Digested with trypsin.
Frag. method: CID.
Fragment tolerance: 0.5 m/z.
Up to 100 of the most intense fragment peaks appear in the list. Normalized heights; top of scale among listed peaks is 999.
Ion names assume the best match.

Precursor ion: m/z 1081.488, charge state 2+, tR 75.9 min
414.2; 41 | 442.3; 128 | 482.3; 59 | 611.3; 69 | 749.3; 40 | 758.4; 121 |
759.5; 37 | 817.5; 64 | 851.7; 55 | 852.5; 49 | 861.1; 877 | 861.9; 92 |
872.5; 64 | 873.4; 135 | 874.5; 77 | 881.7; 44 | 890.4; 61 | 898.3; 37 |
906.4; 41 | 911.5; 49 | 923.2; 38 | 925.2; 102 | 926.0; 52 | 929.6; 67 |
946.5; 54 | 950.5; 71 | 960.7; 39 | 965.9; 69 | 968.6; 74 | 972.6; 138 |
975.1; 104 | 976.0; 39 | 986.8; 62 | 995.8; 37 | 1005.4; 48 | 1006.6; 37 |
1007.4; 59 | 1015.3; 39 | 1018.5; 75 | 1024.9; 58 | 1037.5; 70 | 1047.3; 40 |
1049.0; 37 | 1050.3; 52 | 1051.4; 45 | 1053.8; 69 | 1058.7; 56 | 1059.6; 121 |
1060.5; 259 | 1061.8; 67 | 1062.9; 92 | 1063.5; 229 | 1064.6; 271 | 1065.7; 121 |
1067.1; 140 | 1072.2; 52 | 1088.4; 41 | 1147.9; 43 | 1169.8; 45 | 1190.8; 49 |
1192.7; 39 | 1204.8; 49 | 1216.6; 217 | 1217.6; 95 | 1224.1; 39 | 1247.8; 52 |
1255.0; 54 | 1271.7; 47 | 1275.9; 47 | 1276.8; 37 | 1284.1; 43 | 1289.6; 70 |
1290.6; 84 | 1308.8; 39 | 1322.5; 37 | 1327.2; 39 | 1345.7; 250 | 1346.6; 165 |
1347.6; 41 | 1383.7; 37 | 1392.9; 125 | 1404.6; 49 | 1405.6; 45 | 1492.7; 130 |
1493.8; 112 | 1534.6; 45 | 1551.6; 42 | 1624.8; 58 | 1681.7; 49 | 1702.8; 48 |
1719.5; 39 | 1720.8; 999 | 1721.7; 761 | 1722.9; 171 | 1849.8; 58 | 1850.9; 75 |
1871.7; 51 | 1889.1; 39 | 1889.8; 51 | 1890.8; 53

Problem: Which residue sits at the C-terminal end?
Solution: Lysine (K)

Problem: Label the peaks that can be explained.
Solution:
482.3 → y4
611.3 → y5 +E
758.4 → y6 +F
873.4 → y7 +D
972.6 → y8 +V
1216.6 → y10 +ED
1345.7 → y11 +E
1492.7 → y12 +F
1720.8 → y14 +PM
861.1 → y14++
1849.8 → y15 +E
975.1 → y16++ +V
442.3 → b4
817.5 → b7 +PMF
946.5 → b8 +E
1289.6 → b11 +EDV
1404.6 → b12 +D
1551.6 → b13 +F
1702.8 → y14-H2O
1271.7 → b11-H2O
414.2 → a4
759.5 → y6 13C
874.5 → y7 13C
1217.6 → y10 13C
1346.6 → y11 13C
1405.6 → b12 13C
1493.8 → y12 13C
1721.7 → y14 13C
1850.9 → y15 13C

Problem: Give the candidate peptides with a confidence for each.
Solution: VNVEPMFEEDVDFETFSK
Chance of being right: 99%
Runners-up: none in contention

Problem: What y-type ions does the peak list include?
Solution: y4, y5, y6, y7, y8, y10, y11, y12, y14, y15 and y16.

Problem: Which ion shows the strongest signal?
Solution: The ion y14 gives the peak at m/z 1720.8; it corresponds to the last 14 residues (PMFEEDVDFETFSK), charge 1+.

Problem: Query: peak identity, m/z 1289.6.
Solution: The signal at m/z 1289.6 is annotated b11: the first 11 residues (VNVEPMFEEDV), charge 1+.